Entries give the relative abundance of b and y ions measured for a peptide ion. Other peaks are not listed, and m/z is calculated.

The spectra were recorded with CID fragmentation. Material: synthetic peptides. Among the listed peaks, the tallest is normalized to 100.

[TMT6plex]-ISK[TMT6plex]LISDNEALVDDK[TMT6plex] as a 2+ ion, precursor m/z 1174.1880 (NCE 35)
343.254 -- 2 b1
376.276 -- 51 y1
430.286 -- 2 b2
491.303 -- 51 y2
606.330 -- 22 y3
608.389 -- 5 b7++
624.319 -- 2 y9++
665.411 -- 2 b8++
705.398 -- 17 y4
729.932 -- 5 b9++
765.451 -- 9 b10++
787.544 -- 18 b3
818.482 -- 10 y5
821.993 -- 10 b11++
871.527 -- 9 b12++
889.519 -- 18 y6
900.628 -- 26 b4
929.040 -- 5 b13++
959.549 -- 7 y13++
986.554 -- 21 b14++
1003.065 -- 24 y14++
1013.712 -- 43 b5
1018.562 -- 9 y7
1100.744 -- 13 b6
1132.605 -- 84 y8
1215.771 -- 100 b7
1247.632 -- 8 y9
1329.814 -- 7 b8
1334.664 -- 32 y10
1447.748 -- 22 y11
1458.857 -- 22 b9
1529.894 -- 15 b10
1560.832 -- 15 y12
1642.978 -- 19 b11
1742.046 -- 21 b12
1857.073 -- 53 b13
1918.090 -- 2 y13
1972.100 -- 43 b14

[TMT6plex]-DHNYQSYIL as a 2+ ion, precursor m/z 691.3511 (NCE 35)
245.186 -- 1 y2
380.185 -- 3 b4++
444.214 -- 21 b5++
482.256 -- 1 b2
487.730 -- 18 b6++
569.262 -- 46 b7++
596.299 -- 3 b3
623.340 -- 1 y5
625.804 -- 100 b8++
759.362 -- 7 b4
887.421 -- 8 b5
974.453 -- 4 b6
1137.516 -- 6 b7

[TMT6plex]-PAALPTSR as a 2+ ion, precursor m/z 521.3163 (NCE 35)
175.119 -- 15 y1
230.629 -- 44 y4++
262.151 -- 4 y2
327.223 -- 1 b1
358.208 -- 1 y7++
363.199 -- 3 y3
398.260 -- 17 b2
460.251 -- 26 y4
469.297 -- 46 b3
573.336 -- 17 y5
582.381 -- 100 b4
644.373 -- 20 y6
679.434 -- 3 b5
715.410 -- 17 y7
780.482 -- 17 b6
867.514 -- 20 b7

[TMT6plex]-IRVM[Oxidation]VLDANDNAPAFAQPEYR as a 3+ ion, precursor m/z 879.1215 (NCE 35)
338.182 -- 10 y2
479.309 -- 4 b6++
536.823 -- 29 b7++
539.769 -- 29 y9++
564.278 -- 35 y4
572.341 -- 2 b8++
575.288 -- 4 y10++
629.363 -- 4 b9++
686.876 -- 35 b10++
692.336 -- 12 y5
743.898 -- 23 b11++
746.844 -- 4 y13++
763.373 -- 23 y6
779.416 -- 100 b12++
827.943 -- 6 b13++
839.876 -- 4 y15++
844.528 -- 17 b5
863.461 -- 15 b14++
910.442 -- 15 y7
936.996 -- 15 b15++
957.612 -- 4 b6
972.514 -- 2 b16++
981.479 -- 10 y8
1036.543 -- 27 b17++
1072.639 -- 6 b7
1078.532 -- 73 y9
1149.569 -- 15 y10
1231.123 -- 4 b20++
1257.719 -- 2 b9
1263.612 -- 21 y11
1372.746 -- 2 b10
1378.639 -- 2 y12
1557.826 -- 13 b12
1563.719 -- 13 y14

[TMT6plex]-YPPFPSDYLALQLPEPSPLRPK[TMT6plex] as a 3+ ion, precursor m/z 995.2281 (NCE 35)
376.276 -- 2 y1
393.234 -- 21 b1
420.287 -- 2 y5++
463.803 -- 3 y6++
473.328 -- 7 y2
490.286 -- 2 b2
512.329 -- 28 y7++
576.851 -- 3 y8++
629.430 -- 2 y3
734.407 -- 44 b4
745.948 -- 4 y11++
802.490 -- 7 y12++
831.460 -- 1 b5
838.009 -- 6 y13++
839.566 -- 3 y5
894.551 -- 3 y14++
918.492 -- 3 b6
926.598 -- 2 y6
976.083 -- 8 y15++
1023.651 -- 24 y7
1033.519 -- 22 b7
1077.112 -- 1 y17++
1125.638 -- 10 y18++
1152.694 -- 4 y8
1196.583 -- 10 b8
1199.173 -- 2 y19++
1247.699 -- 3 y20++
1249.747 -- 100 y9
1296.225 -- 63 y21++
1304.704 -- 2 b21++
1309.667 -- 8 b9
1362.831 -- 15 y10
1380.704 -- 10 b10
1490.889 -- 7 y11
1493.788 -- 6 b11
1603.973 -- 2 y12
1621.846 -- 6 b12
1675.010 -- 2 y13
1734.930 -- 9 b13
1831.983 -- 2 b14
1951.158 -- 3 y15
1961.026 -- 4 b15

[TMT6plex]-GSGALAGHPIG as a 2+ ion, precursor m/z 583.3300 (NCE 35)
189.123 -- 1 y2
286.176 -- 37 y3
287.192 -- 5 b1
423.235 -- 2 y4
440.746 -- 80 b8++
480.257 -- 5 y5
489.272 -- 22 b9++
502.282 -- 4 b4
545.814 -- 70 b10++
551.294 -- 3 y6
615.366 -- 7 b5
686.403 -- 15 b6
743.425 -- 47 b7
879.468 -- 6 y10
880.484 -- 100 b8

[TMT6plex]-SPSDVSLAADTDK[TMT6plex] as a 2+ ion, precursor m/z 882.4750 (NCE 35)
317.202 -- 16 b1
376.276 -- 62 y1
491.303 -- 6 y2
501.287 -- 3 b3
574.822 -- 2 y9++
592.350 -- 64 y3
616.314 -- 100 b4
707.377 -- 18 y4
715.382 -- 19 b5
724.378 -- 4 y12++
778.414 -- 25 y5
802.414 -- 15 b6
849.452 -- 30 y6
915.498 -- 16 b7
962.536 -- 13 y7
986.536 -- 20 b8
1049.568 -- 31 y8
1057.573 -- 12 b9
1148.636 -- 68 y9
1172.600 -- 55 b10
1263.663 -- 3 y10
1273.647 -- 3 b11
1350.695 -- 2 y11
1388.674 -- 43 b12
1447.748 -- 33 y12

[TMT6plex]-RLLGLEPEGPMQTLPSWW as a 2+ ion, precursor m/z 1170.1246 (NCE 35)
386.271 -- 3 b1
391.176 -- 8 y2
478.208 -- 2 y3
499.355 -- 4 b2
575.261 -- 36 y4
597.856 -- 1 b9++
612.439 -- 10 b3
646.382 -- 4 b10++
669.461 -- 7 b4
688.345 -- 9 y5
711.902 -- 4 b11++
775.932 -- 17 b12++
782.545 -- 27 b5
789.393 -- 2 y6
826.456 -- 43 b13++
882.998 -- 94 b14++
911.588 -- 100 b6
917.452 -- 3 y7
931.524 -- 14 b15++
975.040 -- 41 b16++
1008.640 -- 6 b7
1048.492 -- 5 y8
1068.080 -- 37 b17++
1137.683 -- 91 b8
1145.545 -- 4 y9
1194.704 -- 12 b9
1202.566 -- 9 y10
1291.757 -- 2 b10
1422.798 -- 9 b11
1428.662 -- 37 y12
1550.856 -- 16 b12
1557.704 -- 2 y13
1651.904 -- 13 b13
1727.810 -- 3 y15
1764.988 -- 84 b14
1840.894 -- 1 y16
1949.073 -- 2 b16